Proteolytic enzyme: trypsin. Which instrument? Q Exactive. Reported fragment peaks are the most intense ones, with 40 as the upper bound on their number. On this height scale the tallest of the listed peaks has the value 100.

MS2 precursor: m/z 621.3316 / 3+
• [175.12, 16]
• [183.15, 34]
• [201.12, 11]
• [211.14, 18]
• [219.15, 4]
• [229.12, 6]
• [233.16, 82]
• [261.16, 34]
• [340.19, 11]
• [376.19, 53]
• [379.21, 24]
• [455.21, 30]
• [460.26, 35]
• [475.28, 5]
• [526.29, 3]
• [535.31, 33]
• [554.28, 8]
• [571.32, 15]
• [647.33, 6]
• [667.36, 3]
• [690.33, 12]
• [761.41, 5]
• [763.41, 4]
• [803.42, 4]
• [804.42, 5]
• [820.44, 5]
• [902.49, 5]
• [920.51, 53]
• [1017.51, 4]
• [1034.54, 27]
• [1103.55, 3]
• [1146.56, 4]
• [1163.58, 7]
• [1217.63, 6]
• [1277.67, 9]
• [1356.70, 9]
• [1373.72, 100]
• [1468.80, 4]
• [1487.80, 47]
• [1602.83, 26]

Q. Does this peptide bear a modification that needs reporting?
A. No modifications to list.

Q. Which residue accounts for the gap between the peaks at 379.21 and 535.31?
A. The gap is 156.10, which matches arginine (R), residue mass 156.10.

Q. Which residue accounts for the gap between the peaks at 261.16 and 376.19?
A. Taking the difference yields 115.03, in agreement with aspartate (D), residue mass 115.03.

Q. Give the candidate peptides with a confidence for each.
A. FLDLPLEDVLGDRFGR (prob. 99%)

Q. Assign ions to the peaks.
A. 175.12 y1 | 183.15 internal LP-CO | 201.12 internal LD-CO | 211.14 internal LP | 229.12 internal LD | 233.16 a2 | 261.16 b2 | 340.19 internal PLE | 376.19 b3 | 379.21 y3 | 455.21 internal PLED | 460.26 y8++ | 535.31 y4 | 554.28 internal PLEDV | 667.36 internal PLEDVL | 690.33 y6-NH3 | 803.42 y7-NH3 | 820.44 y7 | 902.49 y8-NH3 | 1017.51 y9-NH3 | 1034.54 y9 | 1146.56 y10-NH3 | 1163.58 y10 | 1356.70 y12-NH3 | 1373.72 y12 | 1468.80 y13-H2O

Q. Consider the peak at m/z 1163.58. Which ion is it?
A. m/z 1163.58 is y10: the last 10 residues (EDVLGDRFGR), charge 1+.

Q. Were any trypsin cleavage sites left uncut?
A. missed=1; after R13.